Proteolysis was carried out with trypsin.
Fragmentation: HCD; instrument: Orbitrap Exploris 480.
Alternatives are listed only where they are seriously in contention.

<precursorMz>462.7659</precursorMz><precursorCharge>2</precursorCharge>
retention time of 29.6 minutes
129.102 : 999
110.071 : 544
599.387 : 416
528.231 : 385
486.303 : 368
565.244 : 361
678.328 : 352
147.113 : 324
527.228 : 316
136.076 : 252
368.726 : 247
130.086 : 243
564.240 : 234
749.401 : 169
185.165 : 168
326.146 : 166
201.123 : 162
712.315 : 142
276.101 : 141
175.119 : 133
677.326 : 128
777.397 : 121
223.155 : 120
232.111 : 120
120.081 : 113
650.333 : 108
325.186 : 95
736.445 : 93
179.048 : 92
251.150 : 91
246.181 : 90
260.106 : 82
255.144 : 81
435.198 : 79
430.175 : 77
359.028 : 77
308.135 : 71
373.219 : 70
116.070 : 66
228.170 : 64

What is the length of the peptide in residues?
Residue count: 8.

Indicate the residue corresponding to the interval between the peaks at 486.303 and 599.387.
It works out to 113.084, which fits leucine or isoleucine (L/I) (residue mass 113.084).

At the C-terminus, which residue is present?
Arginine [R].

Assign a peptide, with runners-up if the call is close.
STHILTPR
Chance of being right: 99%

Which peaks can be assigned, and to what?
* 110.071 = imm(H)
* 175.119 = y(1)
* 255.144 = y(2)-NH3
* 308.135 = b(3)-H2O
* 326.146 = b(3)
* 368.726 = y(6)²⁺
* 373.219 = y(3)
* 486.303 = y(4)
* 599.387 = y(5)
* 736.445 = y(6)

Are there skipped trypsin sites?
It has none.